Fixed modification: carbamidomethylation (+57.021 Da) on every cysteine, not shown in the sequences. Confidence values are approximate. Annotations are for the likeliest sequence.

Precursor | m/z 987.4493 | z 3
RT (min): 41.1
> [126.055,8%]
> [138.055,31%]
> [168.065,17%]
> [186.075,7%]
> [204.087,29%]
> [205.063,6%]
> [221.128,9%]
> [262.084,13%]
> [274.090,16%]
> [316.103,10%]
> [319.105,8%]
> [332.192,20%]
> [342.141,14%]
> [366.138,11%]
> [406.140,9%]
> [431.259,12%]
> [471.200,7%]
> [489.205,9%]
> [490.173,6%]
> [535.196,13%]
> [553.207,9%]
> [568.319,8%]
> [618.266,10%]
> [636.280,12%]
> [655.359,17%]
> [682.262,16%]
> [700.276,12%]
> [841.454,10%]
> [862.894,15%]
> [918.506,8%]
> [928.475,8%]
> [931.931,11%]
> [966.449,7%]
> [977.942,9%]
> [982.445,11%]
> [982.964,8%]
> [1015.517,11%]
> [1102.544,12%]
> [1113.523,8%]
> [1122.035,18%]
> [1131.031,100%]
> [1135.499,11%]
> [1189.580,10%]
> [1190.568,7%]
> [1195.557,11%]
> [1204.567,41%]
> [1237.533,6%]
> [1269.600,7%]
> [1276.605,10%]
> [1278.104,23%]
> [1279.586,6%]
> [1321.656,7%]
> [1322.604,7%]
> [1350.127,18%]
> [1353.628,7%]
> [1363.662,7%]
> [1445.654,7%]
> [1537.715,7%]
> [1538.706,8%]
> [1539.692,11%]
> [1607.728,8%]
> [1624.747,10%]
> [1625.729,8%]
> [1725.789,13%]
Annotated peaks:
  332.19 y_4
  431.26 y_5 +V
  568.32 y_6 +H
  655.36 y_7 +S
  841.45 y_9 +SV
  928.48 y_10 +S
  1015.52 y_11 +S
  1102.54 y_12 +S
  1189.58 y_13 +S
  1276.61 y_14 +S
  1363.66 y_15 +S
  1537.72 y_17 +SS
  1624.75 y_18 +S
  1725.79 y_19 +T
  931.93 y_20(2+) +H
  982.45 y_21(2+) +T
  1131.03 y_24(2+) +PSL
  1204.57 y_25(2+) +F
  1278.10 y_26(2+) +F
  1350.13 y_28(2+) +GS
  262.08 b_3 +GGM[Oxidation]
  319.11 b_4 +G
  406.14 b_5 +S
  553.21 b_6 +F
  700.28 b_7 +F
  1607.73 y_18-17
  1122.04 y_24-18(2+)
  1195.56 y_25-18(2+)
  1269.60 y_26-17(2+)
  342.14 b_5-64
  535.20 b_6-18
  636.28 b_7-64
  682.26 b_7-18
  205.06 int. GM[Oxidation]
  1538.71 y_17 isotope
Candidate peptides:
1) GGM[Oxidation]GSFFPSLTHTSSSSSSSSSSVSHVGGAK, almost certain
Theoretical neutral mass: 2959.3254 Da | Error: +0.2 ppm | Matched intensity: 63% | Cleavages seen: 21 of 30 | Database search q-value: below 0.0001 | Protein match: Fibrinogen C-terminal domain-containing protein (fga, A0A8C4DM08) | Observed mass: 2959.326 Da | Stretches of unproven order: G1-M3, P8-L10, S23-V24, G28-K31

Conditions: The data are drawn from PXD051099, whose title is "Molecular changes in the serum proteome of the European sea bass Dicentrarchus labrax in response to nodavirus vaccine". Origin (species): Dicentrarchus labrax. Recorded for this sample: material: blood serum. The sample was digested using trypsin. The data come from Orbitrap Exploris 480.